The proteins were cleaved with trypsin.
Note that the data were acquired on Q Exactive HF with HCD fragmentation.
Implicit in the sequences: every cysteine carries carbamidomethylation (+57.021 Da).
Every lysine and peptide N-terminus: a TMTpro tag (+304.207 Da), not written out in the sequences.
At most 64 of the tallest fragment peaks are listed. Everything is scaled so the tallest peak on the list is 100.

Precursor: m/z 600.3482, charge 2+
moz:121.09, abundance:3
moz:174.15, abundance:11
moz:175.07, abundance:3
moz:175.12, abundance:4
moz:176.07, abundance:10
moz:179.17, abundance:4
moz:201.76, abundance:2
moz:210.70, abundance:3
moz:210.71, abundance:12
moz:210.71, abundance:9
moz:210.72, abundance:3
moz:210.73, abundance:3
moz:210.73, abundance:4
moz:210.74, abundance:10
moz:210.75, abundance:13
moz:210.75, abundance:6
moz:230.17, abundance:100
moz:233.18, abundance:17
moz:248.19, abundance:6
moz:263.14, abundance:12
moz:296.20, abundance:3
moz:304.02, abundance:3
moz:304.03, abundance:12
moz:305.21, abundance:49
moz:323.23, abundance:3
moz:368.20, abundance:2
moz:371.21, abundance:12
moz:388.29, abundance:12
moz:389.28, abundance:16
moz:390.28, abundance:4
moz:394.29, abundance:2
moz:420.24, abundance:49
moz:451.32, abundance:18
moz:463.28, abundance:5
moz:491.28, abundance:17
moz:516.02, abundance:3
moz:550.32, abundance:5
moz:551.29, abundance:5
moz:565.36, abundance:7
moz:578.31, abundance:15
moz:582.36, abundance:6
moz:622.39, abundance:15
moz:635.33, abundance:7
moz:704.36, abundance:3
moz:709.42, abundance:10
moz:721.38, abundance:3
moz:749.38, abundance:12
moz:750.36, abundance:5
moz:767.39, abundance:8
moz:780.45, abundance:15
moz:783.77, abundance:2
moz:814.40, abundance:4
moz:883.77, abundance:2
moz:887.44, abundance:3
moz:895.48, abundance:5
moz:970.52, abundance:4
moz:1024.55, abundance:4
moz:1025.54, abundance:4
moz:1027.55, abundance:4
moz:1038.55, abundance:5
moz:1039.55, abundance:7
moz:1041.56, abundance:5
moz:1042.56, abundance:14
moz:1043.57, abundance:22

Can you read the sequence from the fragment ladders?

Charge 2+ and m/z 600.3482 put the neutral mass of the precursor at 1198.682 Da.

y series read C-terminus first; origin at water plus a proton (19.018):
y1 451.32: +432.30 = K(+304.21)
y ion 565.36: +114.04 = a mass that would fit N, or G + G
y ion 622.39: +57.03 = G
y ion 709.42: +87.03 = S
The whole peptide (MH+) lies 490.27 above the last y ion, matching a mass that would fit W, or A + D, or E + G, after taking off the terminal +304.21

Beginning at a proton (1.007), read the b ions from the N-terminus:
b ion 491.28: +490.27 = a mass that would fit W, or A + D, or E + G, after taking off the terminal +304.21
b ion 578.31: +87.03 = S
b ion 635.33: +57.02 = G
b ion 749.38: +114.05 = a mass that would fit N, or G + G
From the last b ion up to MH+ less water: 432.30 = K(+304.21)

What the steps support is <gap 490.27>SG<gap 114.05>K; they leave the rest open.

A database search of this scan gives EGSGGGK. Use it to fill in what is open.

The gap of 490.27 is [TMTpro]-EG, calculated 490.271.
The gap of 114.05 is GG, calculated 114.043.
The peptide's calculated mass is 1198.680 Da.

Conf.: good, 85%
Peak assignments: tag ion (305.21), y1 (451.32), b2 (491.28), y4 (622.39), b3 (578.31), b6 (749.38), y5 (709.42), b4 (635.33), y3 (565.36), a2 (463.28), a3 (550.32), a6 (721.38)